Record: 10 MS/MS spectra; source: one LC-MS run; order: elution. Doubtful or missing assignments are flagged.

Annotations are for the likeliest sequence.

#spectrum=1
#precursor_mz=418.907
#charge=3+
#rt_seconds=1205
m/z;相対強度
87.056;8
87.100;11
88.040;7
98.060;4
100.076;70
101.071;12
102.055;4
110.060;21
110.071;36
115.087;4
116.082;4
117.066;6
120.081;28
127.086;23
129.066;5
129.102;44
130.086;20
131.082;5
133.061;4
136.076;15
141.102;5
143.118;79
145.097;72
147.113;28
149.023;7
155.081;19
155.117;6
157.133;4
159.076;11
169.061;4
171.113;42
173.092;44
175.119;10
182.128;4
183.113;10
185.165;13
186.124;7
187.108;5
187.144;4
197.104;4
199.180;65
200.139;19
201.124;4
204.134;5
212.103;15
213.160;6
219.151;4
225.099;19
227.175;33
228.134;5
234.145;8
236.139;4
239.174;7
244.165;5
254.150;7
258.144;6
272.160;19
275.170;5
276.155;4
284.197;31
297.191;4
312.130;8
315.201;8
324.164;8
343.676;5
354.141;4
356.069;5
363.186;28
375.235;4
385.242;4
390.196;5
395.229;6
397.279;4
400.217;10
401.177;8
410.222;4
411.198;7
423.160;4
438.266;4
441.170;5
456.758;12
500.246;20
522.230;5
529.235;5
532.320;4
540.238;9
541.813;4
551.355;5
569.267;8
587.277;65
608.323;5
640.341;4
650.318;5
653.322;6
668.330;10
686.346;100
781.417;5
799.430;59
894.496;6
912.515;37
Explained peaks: 147.113 = y_1 +K, 276.155 = y_2 +E, 363.186 = y_3 +S, 500.246 = y_4 +H, 587.277 = y_5 +S, 686.346 = y_6 +V, 343.676 = y_6²⁺, 799.430 = y_7 +I, 400.217 = y_7²⁺, 912.515 = y_8 +L, 456.758 = y_8²⁺, 541.813 = y_10²⁺ +GI, 395.229 = y_11³⁺ +T, 173.092 = b_2 +AT, 129.102 = y_1-H2O, 130.086 = y_1-NH3, 258.144 = y_2-H2O, 569.267 = y_5-H2O, 668.330 = y_6-H2O, 781.417 = y_7-H2O, 894.496 = y_8-H2O, 155.081 = b_2-H2O, 212.103 = b_3-H2O, 438.266 = b_5-H2O, 551.355 = b_6-H2O, 145.097 = a_2, 131.082 = internal TG-CO, 143.118 = internal GI-CO, 159.076 = internal TG, 171.113 = internal GI, 185.165 = internal IV-CO, 187.108 = internal VS, 197.104 = internal SH-CO, 199.180 = internal IL-CO, 213.160 = internal IV, 225.099 = internal SH, 227.175 = internal IL, 254.150 = internal TGI-H2O, 272.160 = internal TGI, 284.197 = internal GIL, 312.130 = internal SHS, 324.164 = internal VSH, 354.141 = internal HSE, 385.242 = internal TGIL, 397.279 = internal GILI, 411.198 = internal VSHS, 441.170 = internal SHSE, 102.055 = imm. E, 110.071 = imm. H
Proposed sequence: ATGILIVSHSEK
ID confidence: 99%
Alternatives: none close
PTMs: none
Molecular formula: C55H95N15O18
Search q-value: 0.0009
Neutral mass: 1253.699 Da

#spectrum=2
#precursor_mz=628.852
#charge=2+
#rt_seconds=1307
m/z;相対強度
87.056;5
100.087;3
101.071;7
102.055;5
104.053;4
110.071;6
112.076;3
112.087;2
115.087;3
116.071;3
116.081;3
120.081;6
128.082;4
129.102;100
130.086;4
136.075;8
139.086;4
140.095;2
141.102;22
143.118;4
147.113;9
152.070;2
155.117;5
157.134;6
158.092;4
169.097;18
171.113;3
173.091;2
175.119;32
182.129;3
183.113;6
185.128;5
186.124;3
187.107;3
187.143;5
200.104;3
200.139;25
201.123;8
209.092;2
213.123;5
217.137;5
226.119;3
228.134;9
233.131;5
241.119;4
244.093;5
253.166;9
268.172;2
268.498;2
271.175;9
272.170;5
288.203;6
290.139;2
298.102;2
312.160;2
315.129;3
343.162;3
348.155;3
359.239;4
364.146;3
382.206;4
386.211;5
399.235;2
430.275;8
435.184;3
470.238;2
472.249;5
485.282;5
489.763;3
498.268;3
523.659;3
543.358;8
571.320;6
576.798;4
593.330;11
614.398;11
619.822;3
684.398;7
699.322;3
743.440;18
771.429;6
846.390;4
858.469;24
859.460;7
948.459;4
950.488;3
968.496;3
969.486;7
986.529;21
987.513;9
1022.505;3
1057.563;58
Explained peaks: 175.119 = y_1 +R, 288.203 = y_2 +L, 359.239 = y_3 +A, 430.275 = y_4 +A, 543.358 = y_5 +L, 614.398 = y_6 +A, 743.440 = y_7 +E, 858.469 = y_8 +D, 986.529 = y_9 +Q, 1057.563 = y_10 +A, 593.330 = y_11²⁺ +K, 200.139 = b_2 +AK, 271.175 = b_3 +A, 399.235 = b_4 +Q, 969.486 = b_10, 158.092 = y_1-NH3, 182.129 = b_2-H2O, 183.113 = b_2-NH3, 253.166 = b_3-H2O, 382.206 = b_4-NH3, 315.129 = internal AQD, 101.071 = imm. Q, 102.055 = imm. E, 112.087 = imm. R-NH3
Proposed sequence: AKAQDEALAALR
ID confidence: 99%
Alternatives: none close
PTMs: none
Molecular formula: C53H93N17O18
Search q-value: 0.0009
Neutral mass: 1255.689 Da

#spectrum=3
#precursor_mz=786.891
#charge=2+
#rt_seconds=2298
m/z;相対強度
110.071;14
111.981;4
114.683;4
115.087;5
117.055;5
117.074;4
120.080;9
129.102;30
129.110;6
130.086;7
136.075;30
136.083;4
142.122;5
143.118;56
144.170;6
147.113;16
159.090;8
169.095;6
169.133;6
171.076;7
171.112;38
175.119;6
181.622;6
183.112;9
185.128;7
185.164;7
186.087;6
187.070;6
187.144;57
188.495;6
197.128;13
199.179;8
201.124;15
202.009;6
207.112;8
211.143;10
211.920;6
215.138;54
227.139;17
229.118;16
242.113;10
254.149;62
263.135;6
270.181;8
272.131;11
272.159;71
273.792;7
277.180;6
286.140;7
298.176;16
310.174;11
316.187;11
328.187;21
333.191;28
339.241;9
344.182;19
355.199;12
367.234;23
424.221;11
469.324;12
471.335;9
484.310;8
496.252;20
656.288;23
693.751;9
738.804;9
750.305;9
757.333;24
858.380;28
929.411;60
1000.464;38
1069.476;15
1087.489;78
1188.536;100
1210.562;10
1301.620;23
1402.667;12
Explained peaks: 147.113 = y_1 +K, 333.191 = y_2 +W, 496.252 = y_3 +Y, 656.288 = y_4 +C(cam), 757.333 = y_5 +T, 858.380 = y_6 +T, 929.411 = y_7 +A, 1000.464 = y_8 +A, 1087.489 = y_9 +S, 1188.536 = y_10 +T, 1301.620 = y_11 +I, 1402.667 = y_12 +T, 171.112 = b_2 +GI, 272.159 = b_3 +T, 129.102 = y_1-H2O, 130.086 = y_1-NH3, 1069.476 = y_9-H2O, 254.149 = b_3-H2O, 367.234 = b_4-H2O, 143.118 = a_2, 187.144 = internal IT-CO, 197.128 = internal IT-H2O, 215.138 = internal IT, 298.176 = internal TIT-H2O, 316.187 = internal TIT, 136.075 = imm. Y, 159.090 = imm. W
Proposed sequence: GITITSAATTC(cam)YWK
ID confidence: 99%
Alternatives: none close
PTMs: carbamidomethylation on C11
Molecular formula: C70H109N17O22S
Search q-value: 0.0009
Neutral mass: 1571.767 Da

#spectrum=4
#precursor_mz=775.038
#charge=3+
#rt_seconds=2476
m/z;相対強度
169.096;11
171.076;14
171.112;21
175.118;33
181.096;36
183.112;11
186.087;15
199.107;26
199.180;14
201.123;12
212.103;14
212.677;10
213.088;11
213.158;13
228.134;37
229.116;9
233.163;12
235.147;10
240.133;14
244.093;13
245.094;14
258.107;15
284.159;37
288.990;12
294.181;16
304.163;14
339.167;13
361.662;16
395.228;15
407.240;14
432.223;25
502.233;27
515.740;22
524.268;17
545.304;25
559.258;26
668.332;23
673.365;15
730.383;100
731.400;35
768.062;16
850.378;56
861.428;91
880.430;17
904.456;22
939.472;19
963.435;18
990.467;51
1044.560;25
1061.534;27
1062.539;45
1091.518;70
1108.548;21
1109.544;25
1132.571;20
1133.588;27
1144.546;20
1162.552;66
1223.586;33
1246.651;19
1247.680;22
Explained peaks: 175.118 = y_1 +R, 304.163 = y_2 +E, 432.223 = y_3 +Q, 545.304 = y_4 +L, 673.365 = y_6 +GA, 1162.552 = y_10, 245.094 = b_2 +M(ox)P, 502.233 = b_5 +SAV, 559.258 = b_6 +G, 850.378 = b_8 +YQ, 181.096 = b_2-CH4SO, 339.167 = b_4-CH4SO, 1144.546 = b_11-NH3, 228.134 = internal AVG
Proposed sequence: M(ox)PSAVGYQPTLQTEMGALQER
ID confidence: 99%
Alternatives: none close
PTMs: oxidation on M1
Molecular formula: C98H159N27O34S2
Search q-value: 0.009
Neutral mass: 2322.092 Da

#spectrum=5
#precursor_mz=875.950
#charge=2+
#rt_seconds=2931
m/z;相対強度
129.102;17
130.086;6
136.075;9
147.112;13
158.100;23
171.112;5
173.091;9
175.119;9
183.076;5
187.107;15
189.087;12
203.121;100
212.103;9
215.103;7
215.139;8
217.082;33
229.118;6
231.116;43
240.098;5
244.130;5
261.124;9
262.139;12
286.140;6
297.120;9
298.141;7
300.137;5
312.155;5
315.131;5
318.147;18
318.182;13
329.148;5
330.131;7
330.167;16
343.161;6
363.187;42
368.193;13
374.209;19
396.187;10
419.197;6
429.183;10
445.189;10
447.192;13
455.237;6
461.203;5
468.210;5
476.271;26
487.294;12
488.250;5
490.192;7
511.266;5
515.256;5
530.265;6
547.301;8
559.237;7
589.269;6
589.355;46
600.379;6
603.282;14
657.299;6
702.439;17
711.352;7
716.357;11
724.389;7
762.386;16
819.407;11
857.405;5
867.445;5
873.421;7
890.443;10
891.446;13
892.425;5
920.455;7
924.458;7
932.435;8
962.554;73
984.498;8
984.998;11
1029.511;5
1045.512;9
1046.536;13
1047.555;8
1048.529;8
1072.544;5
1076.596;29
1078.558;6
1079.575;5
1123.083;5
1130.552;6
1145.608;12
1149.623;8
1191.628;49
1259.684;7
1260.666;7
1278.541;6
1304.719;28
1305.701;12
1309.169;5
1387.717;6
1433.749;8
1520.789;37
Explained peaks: 147.112 = y_1 +K, 262.139 = y_2 +D, 363.187 = y_3 +T, 476.271 = y_4 +I, 589.355 = y_5 +L, 702.439 = y_6 +I, 962.554 = y_8 +PY, 1076.596 = y_9 +N, 1191.628 = y_10 +D, 1304.719 = y_11 +L, 1433.749 = y_12 +E, 1520.789 = y_13 +S, 231.116 = b_2 +MV, 318.147 = b_3 +S, 447.192 = b_4 +E, 129.102 = y_1-H2O, 130.086 = y_1-NH3, 244.130 = y_2-H2O, 300.137 = b_3-H2O, 429.183 = b_4-H2O, 203.121 = a_2, 419.197 = a_4, 867.445 = precursor-NH3²⁺, 187.107 = internal VS, 189.087 = internal SE-CO, 212.103 = internal NP, 215.139 = internal IT, 217.082 = internal SE, 229.118 = internal LD, 261.124 = internal PY, 312.155 = internal SEL-H2O, 330.167 = internal SEL, 343.161 = internal LDN, 374.209 = internal PYI, 445.189 = internal SELD, 487.294 = internal PYIL, 488.250 = internal NPYI, 490.192 = internal DNPY, 600.379 = internal PYILI, 136.075 = imm. Y
Proposed sequence: MVSELDNPYILITDK
ID confidence: 99%
Alternatives: none close
PTMs: none
Molecular formula: C78H127N17O26S
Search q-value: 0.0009
Neutral mass: 1749.885 Da

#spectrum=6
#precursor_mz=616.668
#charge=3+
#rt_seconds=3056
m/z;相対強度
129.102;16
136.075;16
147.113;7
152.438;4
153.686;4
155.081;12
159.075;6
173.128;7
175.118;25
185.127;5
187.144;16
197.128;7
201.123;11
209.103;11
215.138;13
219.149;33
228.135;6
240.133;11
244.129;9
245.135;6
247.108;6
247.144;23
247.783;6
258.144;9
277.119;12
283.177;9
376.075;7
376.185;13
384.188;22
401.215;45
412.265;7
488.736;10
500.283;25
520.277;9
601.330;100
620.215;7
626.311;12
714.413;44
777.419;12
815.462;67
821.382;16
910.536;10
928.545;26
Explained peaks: 175.118 = y_1 +R, 401.215 = y_3 +PE, 500.283 = y_4 +V, 601.330 = y_5 +T, 714.413 = y_6 +L, 815.462 = y_7 +T, 928.545 = y_8 +L, 247.144 = b_2 +VF, 376.185 = b_3 +E, 821.382 = b_8, 384.188 = y_3-NH3, 910.536 = y_8-H2O, 219.149 = a_2, 155.081 = internal GP, 173.128 = internal TV-CO, 187.144 = internal LT-CO, 197.128 = internal VP, 201.123 = internal TV, 215.138 = internal LT, 277.119 = internal FE, 136.075 = imm. Y
Proposed sequence: VFEYAGPGVLTLTVPER
ID confidence: 99%
Alternatives: none close
PTMs: none
Molecular formula: C86H134N20O25
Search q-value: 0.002
Neutral mass: 1846.982 Da

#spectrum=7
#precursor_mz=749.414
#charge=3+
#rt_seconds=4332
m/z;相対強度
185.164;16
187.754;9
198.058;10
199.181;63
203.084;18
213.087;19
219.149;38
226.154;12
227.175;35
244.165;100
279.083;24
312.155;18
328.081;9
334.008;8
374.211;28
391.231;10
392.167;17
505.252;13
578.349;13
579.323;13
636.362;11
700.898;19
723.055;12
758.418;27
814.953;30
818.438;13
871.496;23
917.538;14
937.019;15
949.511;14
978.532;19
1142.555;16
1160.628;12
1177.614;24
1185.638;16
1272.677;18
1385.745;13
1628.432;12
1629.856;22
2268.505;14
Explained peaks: 244.165 = y_2 +PK, 391.231 = y_3 +F, 700.898 = y_12²⁺, 758.418 = y_13²⁺ +D, 814.953 = y_14²⁺ +L, 871.496 = y_15²⁺ +L, 937.019 = y_16²⁺ +M, 227.175 = b_2 +LI, 374.211 = b_3 +M(ox), 505.252 = b_4 +M, 226.154 = y_2-H2O, 199.181 = a_2, 279.083 = internal M(ox)M, 392.167 = internal IM(ox)M
Proposed sequence: LIM(ox)MLLDLDNIRDVIAFPK
ID confidence: 90%
Alternatives: none close
PTMs: oxidation on M3
Molecular formula: C102H172N24O28S2
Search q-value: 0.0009
Neutral mass: 2245.220 Da

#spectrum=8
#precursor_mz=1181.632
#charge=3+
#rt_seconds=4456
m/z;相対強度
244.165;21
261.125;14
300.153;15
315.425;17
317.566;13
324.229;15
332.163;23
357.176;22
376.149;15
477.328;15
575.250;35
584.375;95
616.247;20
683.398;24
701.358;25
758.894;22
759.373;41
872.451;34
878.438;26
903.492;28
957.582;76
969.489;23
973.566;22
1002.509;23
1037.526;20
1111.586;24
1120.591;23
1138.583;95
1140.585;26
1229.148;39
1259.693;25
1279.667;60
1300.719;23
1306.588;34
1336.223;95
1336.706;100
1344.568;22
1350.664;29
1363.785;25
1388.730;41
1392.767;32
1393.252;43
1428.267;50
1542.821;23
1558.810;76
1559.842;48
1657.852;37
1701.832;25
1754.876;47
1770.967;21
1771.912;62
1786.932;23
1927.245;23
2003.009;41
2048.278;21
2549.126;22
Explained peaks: 903.492 = y_8, 1259.693 = y_11 +LKD, 1388.730 = y_12 +E, 1786.932 = y_16, 2003.009 = y_18 +SE, 1229.148 = y_23²⁺, 1279.667 = y_24²⁺ +T, 1336.223 = y_25²⁺ +L, 1392.767 = y_26²⁺ +I, 1428.267 = y_27²⁺ +A, 332.163 = b_3 +AM(ox)L, 575.250 = b_5 +QD, 759.373 = b_7 +IA, 872.451 = b_8 +I, 300.153 = internal DIA, 357.176 = internal LQD
Proposed sequence: AM(ox)LQDIAILTGGQVISEEVGLELKDTTVEQLGR
ID confidence: 90%
Alternatives: none close
PTMs: oxidation on M2
Molecular formula: C152H260N40O54S
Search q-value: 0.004
Neutral mass: 3541.874 Da

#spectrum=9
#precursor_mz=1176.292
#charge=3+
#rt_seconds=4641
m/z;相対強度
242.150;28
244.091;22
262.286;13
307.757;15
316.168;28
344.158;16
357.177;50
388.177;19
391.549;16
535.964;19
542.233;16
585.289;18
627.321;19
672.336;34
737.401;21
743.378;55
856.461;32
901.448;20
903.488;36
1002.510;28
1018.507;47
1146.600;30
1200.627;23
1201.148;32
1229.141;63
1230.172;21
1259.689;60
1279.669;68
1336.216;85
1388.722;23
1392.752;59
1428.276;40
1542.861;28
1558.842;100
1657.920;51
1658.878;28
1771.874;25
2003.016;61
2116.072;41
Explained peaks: 903.488 = y_8, 1018.507 = y_9 +D, 1146.600 = y_10 +K, 1259.689 = y_11 +L, 1388.722 = y_12 +E, 1558.842 = y_14 +GL, 1657.920 = y_15 +V, 2003.016 = y_18 +SEE, 2116.072 = y_19 +I, 1200.627 = y_22²⁺ +GQV, 1229.141 = y_23²⁺ +G, 1279.669 = y_24²⁺ +T, 1336.216 = y_25²⁺ +L, 1392.752 = y_26²⁺ +I, 1428.276 = y_27²⁺ +A, 316.168 = b_3 +AML, 672.336 = b_6 +QDI, 743.378 = b_7 +A, 856.461 = b_8 +I, 585.289 = y_5-NH3, 542.233 = b_5-NH3, 242.150 = internal LQ, 244.091 = internal QD, 344.158 = internal TGGQ, 357.177 = internal LQD
Proposed sequence: AMLQDIAILTGGQVISEEVGLELKDTTVEQLGR
ID confidence: 99%
Alternatives: none close
PTMs: none
Molecular formula: C152H260N40O53S
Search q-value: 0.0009
Neutral mass: 3525.854 Da

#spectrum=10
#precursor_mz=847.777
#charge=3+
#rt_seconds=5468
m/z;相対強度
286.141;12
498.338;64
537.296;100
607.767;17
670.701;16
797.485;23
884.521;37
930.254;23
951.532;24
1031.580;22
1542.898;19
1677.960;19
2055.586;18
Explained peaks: 498.338 = y_4, 797.485 = y_7 +ALD, 884.521 = y_8 +S, 1031.580 = y_9 +F, 951.532 = b_9
Proposed sequence: AIVNDPEVLLMDEAFSALDPLIR
ID confidence: 60%
Alternatives: none close
Neutral mass: 2540.309 Da

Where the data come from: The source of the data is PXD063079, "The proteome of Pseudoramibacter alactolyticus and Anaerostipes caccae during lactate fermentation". Species listed for the study: Anaerostipes caccae and Pseudoramibacter alactolyticus. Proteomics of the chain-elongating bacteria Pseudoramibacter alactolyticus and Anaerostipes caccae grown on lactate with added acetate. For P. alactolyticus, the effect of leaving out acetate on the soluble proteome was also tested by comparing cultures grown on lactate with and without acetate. Digestion protease: trypsin. Instrument: Q Exactive (fragmentation by HCD).